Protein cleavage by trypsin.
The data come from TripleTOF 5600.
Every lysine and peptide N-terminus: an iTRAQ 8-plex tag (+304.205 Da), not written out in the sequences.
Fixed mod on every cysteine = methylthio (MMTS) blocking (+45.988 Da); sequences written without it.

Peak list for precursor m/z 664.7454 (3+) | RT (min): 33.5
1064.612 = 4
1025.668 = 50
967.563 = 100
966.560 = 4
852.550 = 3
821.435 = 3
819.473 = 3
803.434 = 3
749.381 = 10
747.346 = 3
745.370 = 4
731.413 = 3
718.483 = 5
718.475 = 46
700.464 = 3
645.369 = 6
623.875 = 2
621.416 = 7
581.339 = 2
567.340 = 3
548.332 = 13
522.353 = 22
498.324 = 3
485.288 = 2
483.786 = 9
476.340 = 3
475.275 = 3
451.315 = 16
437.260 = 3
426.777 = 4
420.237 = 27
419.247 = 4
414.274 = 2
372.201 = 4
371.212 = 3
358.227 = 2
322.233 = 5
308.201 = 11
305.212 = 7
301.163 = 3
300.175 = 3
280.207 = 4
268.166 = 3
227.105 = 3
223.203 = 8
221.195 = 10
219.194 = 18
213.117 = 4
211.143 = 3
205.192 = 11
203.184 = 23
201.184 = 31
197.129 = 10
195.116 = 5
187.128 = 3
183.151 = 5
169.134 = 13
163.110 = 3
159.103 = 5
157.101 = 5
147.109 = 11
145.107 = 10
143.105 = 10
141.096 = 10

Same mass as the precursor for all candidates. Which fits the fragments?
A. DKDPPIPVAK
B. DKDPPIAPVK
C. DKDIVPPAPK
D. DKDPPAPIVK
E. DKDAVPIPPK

Candidate A.

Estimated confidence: 99%
Interpreted peaks: 169.13: internal PV-CO, 197.13: internal PV, 211.14: internal PI, 268.17: internal PVA, 305.21: intact tag, 420.24: b1, 426.78: b2^2, 451.32: y1, 475.28: b3-H2O^2, 522.35: y2, 548.33: internal KD, 581.34: b5^2, 621.42: y3, 700.46: y4-H2O, 718.48: y4, 852.55: b2, 967.56: b3, 1025.67: y7, 1064.61: b4